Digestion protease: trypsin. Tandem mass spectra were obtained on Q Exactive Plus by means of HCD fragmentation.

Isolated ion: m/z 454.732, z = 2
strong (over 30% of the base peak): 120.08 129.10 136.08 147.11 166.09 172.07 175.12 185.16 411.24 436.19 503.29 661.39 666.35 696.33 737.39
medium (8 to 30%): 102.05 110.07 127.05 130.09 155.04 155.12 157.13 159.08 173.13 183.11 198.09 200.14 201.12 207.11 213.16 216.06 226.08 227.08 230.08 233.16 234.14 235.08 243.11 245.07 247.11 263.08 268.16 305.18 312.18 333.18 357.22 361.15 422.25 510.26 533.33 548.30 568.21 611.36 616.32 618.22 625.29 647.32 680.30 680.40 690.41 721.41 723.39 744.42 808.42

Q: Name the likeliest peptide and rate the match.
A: GNAYGLSAR
How sure: very high

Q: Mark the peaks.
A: imm(Y) = 136.08, b2-NH3 = 155.04, b2 = 172.07, y1 = 175.12, b3-NH3 = 226.08, b3 = 243.11, y3 = 333.18, y5 = 503.29, y6 = 666.35, y7 = 737.39

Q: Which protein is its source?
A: Glucans biosynthesis protein G (opgG, Q9KSG8), residues 212 to 220.

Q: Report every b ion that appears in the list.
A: b2 and b3.

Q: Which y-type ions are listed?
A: y1, y3, y5, y6 and y7.

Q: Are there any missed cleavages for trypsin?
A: Count: 0.